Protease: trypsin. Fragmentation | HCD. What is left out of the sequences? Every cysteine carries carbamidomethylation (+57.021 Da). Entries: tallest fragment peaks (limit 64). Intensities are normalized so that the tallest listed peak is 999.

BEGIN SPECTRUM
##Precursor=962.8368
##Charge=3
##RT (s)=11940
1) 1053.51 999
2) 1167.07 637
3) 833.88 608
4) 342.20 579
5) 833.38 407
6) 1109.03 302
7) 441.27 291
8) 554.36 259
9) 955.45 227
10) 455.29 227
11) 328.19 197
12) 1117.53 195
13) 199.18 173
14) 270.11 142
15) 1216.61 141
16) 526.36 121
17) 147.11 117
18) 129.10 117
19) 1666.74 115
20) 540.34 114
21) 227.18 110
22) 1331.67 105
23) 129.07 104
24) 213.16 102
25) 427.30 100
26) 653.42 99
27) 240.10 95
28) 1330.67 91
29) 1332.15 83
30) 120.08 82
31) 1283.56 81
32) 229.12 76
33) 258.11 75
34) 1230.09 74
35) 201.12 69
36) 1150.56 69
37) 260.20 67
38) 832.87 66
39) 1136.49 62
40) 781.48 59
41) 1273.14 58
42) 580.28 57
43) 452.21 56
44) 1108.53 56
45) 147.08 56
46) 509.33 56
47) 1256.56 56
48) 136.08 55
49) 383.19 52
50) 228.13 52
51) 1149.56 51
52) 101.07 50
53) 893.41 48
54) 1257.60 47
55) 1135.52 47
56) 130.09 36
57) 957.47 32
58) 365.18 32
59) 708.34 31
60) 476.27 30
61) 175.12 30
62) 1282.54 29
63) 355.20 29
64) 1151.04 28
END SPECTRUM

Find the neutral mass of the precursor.
That works out to 2885.489 Da: (m/z − 1.00728) × 3.

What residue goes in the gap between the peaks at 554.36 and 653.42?
The gap amounts to 99.06; the matching residue is valine (V) at residue mass 99.07.

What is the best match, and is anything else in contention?
1) LLDLVVQPVPRPSQCSEFIQQSSMK [confident]

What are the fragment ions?
mz,ion
101.07,imm Q
120.08,imm F
129.10,y1-H2O
130.09,y1-NH3
147.11,y1
199.18,a2
201.12,int(LD-CO)
213.16,int(LV)
227.18,b2
228.13,int(VQ)
229.12,int(LD)
328.19,int(DLV)
342.20,b3
365.18,y3
441.27,int(LDLV)
452.21,y4
455.29,b4
526.36,a5
554.36,b5
580.28,y5
653.42,b6
708.34,y6
781.48,b7
955.45,y16++
1053.51,y18++
1108.53,y19-H2O++
1109.03,y19-NH3++
1117.53,y19++
1167.07,y20++
1216.61,y21++
1273.14,y22++
1330.67,y23++

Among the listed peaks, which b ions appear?
b2, b3, b4, b5, b6 and b7.

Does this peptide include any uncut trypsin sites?
None present.